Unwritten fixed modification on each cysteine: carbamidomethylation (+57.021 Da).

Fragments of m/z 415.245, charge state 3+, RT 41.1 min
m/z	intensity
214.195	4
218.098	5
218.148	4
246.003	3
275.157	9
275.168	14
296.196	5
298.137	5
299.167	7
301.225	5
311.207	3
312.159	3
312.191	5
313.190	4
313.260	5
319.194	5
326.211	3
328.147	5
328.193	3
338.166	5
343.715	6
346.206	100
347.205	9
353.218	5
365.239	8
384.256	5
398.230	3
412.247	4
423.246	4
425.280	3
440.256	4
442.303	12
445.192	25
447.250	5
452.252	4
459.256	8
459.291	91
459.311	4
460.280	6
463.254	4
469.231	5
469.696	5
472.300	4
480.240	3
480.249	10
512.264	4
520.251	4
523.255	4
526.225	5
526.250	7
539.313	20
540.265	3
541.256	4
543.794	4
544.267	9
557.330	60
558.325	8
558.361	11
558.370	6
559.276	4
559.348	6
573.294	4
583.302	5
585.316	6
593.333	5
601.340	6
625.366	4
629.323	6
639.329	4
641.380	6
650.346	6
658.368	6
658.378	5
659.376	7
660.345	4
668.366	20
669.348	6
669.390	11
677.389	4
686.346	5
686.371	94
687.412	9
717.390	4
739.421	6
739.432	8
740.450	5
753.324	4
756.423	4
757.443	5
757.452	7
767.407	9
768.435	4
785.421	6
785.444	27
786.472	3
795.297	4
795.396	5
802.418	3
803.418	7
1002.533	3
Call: KLSIDEVIAGAK
P(correct): 0.99
Monoisotopic mass: 1242.7184 Da | Explained intensity: 59% | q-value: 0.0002 | Organism: Candidatus Lokiarchaeum | Order taken from the database: S3-I4, A11-K12
Interpreted peaks: 218.148: y2, 275.168: y3, 346.206: y4, 459.291: y5, 558.361: y6, 687.412: y7, 802.418: y8, 1002.533: y10, 558.325: y11²⁺, 442.303: b4, 557.330: b5, 686.371: b6, 785.444: b7, 669.390: y7-H2O, 311.207: b3-H2O, 312.191: b3-NH3, 425.280: b4-NH3, 539.313: b5-H2O, 668.366: b6-H2O, 669.348: b6-NH3, 214.195: a2, 301.225: a3, 658.378: a6, 757.443: a7, 313.190: int. IAGA, 445.192: int. SIDE

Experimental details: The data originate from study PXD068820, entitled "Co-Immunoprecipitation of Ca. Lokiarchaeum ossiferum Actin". Species sampled: Candidatus Lokiarchaeum ossiferum. Sample conditions: material: formaldehyde-crosslinked cell lysate; treatment: anti-Lokiactin antibody pull-down; extract: immunoprecipitation, on-bead digest. Digestion protease: trypsin. The mass spectrometer was timsTOF HT.